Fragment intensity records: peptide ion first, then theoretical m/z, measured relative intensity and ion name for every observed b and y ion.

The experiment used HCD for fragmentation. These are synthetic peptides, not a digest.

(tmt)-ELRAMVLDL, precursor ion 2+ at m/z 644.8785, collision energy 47
(132.102, 34.4) (y1)
(247.129, 50.0) (y2)
(350.221, 43.8) (b4^2)
(359.213, 100.0) (b1)
(360.213, 12.5) (y3)
(415.741, 78.1) (b5^2)
(465.276, 34.4) (b6^2)
(465.776, 15.6) (y8^2)
(472.297, 59.4) (b2)
(521.818, 18.7) (b7^2)
(579.331, 31.3) (b8^2)
(628.398, 9.4) (b3)
(699.435, 12.5) (b4)
(817.460, 31.3) (y7)
(830.476, 28.1) (b5)
(929.544, 15.6) (b6)
(930.544, 31.3) (y8)

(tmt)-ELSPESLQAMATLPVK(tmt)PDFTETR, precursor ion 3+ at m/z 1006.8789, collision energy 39
(175.119, 21.9) (y1)
(276.167, 45.2) (y2)
(359.213, 57.5) (b1)
(472.297, 47.9) (b2)
(506.257, 2.7) (y4)
(559.329, 97.3) (b3)
(611.835, 13.7) (y8^2)
(653.325, 100.0) (y5)
(656.382, 2.7) (b4)
(709.896, 71.2) (y10^2)
(768.352, 5.5) (y6)
(785.424, 49.3) (b5)
(816.962, 13.7) (y12^2)
(852.480, 5.5) (y13^2)
(865.405, 49.3) (y7)
(872.456, 75.3) (b6)
(918.000, 2.7) (y14^2)
(985.540, 45.2) (b7)
(1077.616, 6.8) (b16^2)
(1113.599, 31.5) (b8)
(1183.656, 5.5) (b18^2)
(1184.636, 27.4) (b9)
(1222.663, 11.0) (y8)
(1230.654, 5.5) (y20^2)
(1315.677, 12.3) (b10)
(1321.731, 5.5) (y9)
(1386.714, 12.3) (b11)
(1418.784, 80.8) (y10)
(1422.759, 4.1) (b22^2)
(1487.761, 5.5) (b12)
(1531.868, 8.2) (y11)
(1632.916, 9.6) (y12)
(1703.953, 5.5) (y13)

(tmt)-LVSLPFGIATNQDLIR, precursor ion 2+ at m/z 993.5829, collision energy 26
(175.119, 11.0) (y1)
(343.254, 23.3) (b1)
(401.287, 16.4) (y3)
(442.323, 30.1) (b2)
(529.355, 21.9) (b3)
(642.439, 87.7) (b4)
(859.463, 5.5) (y7)
(930.500, 9.6) (y8)
(943.581, 6.8) (b7)
(1043.584, 4.1) (y9)
(1056.666, 8.2) (b8)
(1100.606, 8.2) (y10)
(1127.703, 4.1) (b9)
(1228.750, 2.7) (b10)
(1344.727, 100.0) (y12)
(1457.811, 9.6) (y13)
(1544.843, 26.0) (y14)
(1585.879, 12.3) (b13)
(1643.911, 13.7) (y15)

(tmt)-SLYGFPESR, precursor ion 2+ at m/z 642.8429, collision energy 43
(175.119, 56.0) (y1)
(262.151, 100.0) (y2)
(317.202, 50.0) (b1)
(430.286, 40.0) (b2)
(488.246, 19.0) (y4)
(593.350, 27.0) (b3)
(635.315, 7.0) (y5)
(650.371, 74.0) (b4)
(692.336, 10.0) (y6)
(797.440, 34.0) (b5)
(855.400, 13.0) (y7)
(968.484, 10.0) (y8)

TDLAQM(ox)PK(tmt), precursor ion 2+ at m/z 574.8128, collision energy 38
(217.082, 15.0) (b2)
(330.166, 19.0) (b3)
(374.715, 1.0) (y4^2)
(376.276, 14.0) (y1)
(401.203, 7.0) (b4)
(473.328, 100.0) (y2)
(529.262, 3.0) (b5)
(620.364, 15.0) (y3)
(748.422, 6.0) (y4)
(819.460, 3.0) (y5)

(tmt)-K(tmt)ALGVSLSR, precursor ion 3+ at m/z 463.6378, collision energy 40
(175.119, 95.0) (y1)
(262.151, 12.0) (y2)
(294.218, 36.0) (b1^2)
(329.736, 41.0) (b2^2)
(375.235, 9.0) (y3)
(386.278, 32.0) (b3^2)
(414.789, 97.0) (b4^2)
(462.267, 23.0) (y4)
(464.323, 87.0) (b5^2)
(507.839, 100.0) (b6^2)
(561.336, 9.0) (y5)
(564.381, 9.0) (b7^2)
(587.428, 10.0) (b1)
(607.897, 23.0) (b8^2)
(618.357, 54.0) (y6)
(658.465, 4.0) (b2)
(731.441, 22.0) (y7)
(802.478, 45.0) (y8)
(828.571, 10.0) (b4)
(927.639, 4.0) (b5)
(1014.671, 7.0) (b6)

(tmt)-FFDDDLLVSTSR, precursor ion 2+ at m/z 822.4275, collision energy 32
(175.119, 30.0) (y1)
(262.151, 7.0) (y2)
(363.199, 6.0) (y3)
(377.239, 53.0) (b1)
(450.231, 18.0) (y4)
(524.307, 17.0) (b2)
(549.299, 11.0) (y5)
(639.334, 71.0) (b3)
(662.383, 10.0) (y6)
(754.361, 51.0) (b4)
(775.467, 95.0) (y7)
(869.388, 100.0) (b5)
(890.494, 60.0) (y8)
(982.472, 53.0) (b6)
(1005.521, 66.0) (y9)
(1095.556, 48.0) (b7)
(1120.548, 21.0) (y10)
(1194.624, 30.0) (b8)
(1267.616, 46.0) (y11)
(1281.656, 7.0) (b9)
(1382.704, 2.0) (b10)
(1469.736, 12.0) (b11)